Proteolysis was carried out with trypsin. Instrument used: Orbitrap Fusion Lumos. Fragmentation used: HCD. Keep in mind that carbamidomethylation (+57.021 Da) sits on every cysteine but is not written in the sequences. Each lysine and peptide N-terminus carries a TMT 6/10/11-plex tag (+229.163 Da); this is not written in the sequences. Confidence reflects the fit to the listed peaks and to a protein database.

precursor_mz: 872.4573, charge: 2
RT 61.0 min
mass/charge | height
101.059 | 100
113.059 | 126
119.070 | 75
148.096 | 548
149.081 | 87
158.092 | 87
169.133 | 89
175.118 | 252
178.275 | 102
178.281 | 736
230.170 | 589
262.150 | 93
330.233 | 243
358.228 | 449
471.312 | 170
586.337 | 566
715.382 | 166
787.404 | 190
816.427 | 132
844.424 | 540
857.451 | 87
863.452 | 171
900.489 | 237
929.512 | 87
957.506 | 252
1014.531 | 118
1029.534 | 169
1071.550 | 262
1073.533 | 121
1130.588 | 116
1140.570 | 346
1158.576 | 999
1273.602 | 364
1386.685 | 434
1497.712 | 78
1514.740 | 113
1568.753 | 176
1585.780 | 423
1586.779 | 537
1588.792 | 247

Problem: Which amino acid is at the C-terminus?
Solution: Arginine [R].

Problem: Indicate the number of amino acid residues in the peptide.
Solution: Residue count: 14.

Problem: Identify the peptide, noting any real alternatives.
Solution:
1. QLDEELGGSPVQSR 99%

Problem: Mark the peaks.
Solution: 175.118 -> y(1), 262.150 -> y(2), 787.404 -> y(8), 900.489 -> y(9), 1029.534 -> y(10), 1273.602 -> y(12), 1386.685 -> y(13), 358.228 -> b(1), 471.312 -> b(2), 586.337 -> b(3), 715.382 -> b(4), 844.424 -> b(5), 957.506 -> b(6), 1014.531 -> b(7), 1071.550 -> b(8), 1158.576 -> b(9), 158.092 -> y(1)-NH3, 1140.570 -> b(9)-H2O, 330.233 -> a(1), 816.427 -> a(5), 929.512 -> a(6), 1130.588 -> a(9), 863.452 -> parent-H2O++, 230.170 -> cleaved tag

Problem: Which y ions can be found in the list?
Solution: y1, y2, y8, y9, y10, y12 and y13.

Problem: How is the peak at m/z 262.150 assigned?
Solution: At m/z 262.150 the ion is y(2), which denotes the last 2 residues (SR), charge 1+.

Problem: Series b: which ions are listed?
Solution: b1, b2, b3, b4, b5, b6, b7, b8 and b9.